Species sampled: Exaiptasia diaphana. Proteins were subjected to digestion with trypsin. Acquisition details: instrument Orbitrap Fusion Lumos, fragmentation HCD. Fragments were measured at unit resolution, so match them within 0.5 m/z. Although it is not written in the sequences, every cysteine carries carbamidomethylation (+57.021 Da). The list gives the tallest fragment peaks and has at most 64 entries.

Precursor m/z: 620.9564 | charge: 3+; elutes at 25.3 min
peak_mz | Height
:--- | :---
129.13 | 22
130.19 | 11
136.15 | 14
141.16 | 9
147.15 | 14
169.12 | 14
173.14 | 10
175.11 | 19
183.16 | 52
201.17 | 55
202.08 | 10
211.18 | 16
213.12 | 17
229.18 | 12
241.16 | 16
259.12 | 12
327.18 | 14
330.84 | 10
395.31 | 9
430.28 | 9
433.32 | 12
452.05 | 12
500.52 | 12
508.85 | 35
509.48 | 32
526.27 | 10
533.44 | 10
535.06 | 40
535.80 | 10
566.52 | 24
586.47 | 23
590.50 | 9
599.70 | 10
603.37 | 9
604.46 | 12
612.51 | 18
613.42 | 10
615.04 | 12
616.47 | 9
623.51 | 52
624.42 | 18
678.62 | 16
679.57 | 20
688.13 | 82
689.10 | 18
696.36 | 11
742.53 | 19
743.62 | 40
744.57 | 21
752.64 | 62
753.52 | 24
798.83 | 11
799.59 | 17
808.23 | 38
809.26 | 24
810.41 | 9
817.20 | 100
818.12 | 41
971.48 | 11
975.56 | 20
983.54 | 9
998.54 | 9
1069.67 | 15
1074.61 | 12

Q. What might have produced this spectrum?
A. EVEEENDNLETEVRR 99%

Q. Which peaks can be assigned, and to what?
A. 175.11: y(1)+, 201.17: a(2)+, 211.18: b(2)-H2O+, 229.18: b(2)+, 395.31: y(6)++, 430.28: y(3)+, 452.05: y(7)++, 508.85: y(8)++, 566.52: y(9)++, 623.51: y(10)++, 688.13: y(11)++, 752.64: y(12)++, 817.20: y(13)++

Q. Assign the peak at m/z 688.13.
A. The ion observed at m/z 688.13 is y(11)++. It represents the last 11 residues (ENDNLETEVRR), charge 2+.

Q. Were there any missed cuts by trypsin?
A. 1, after R14.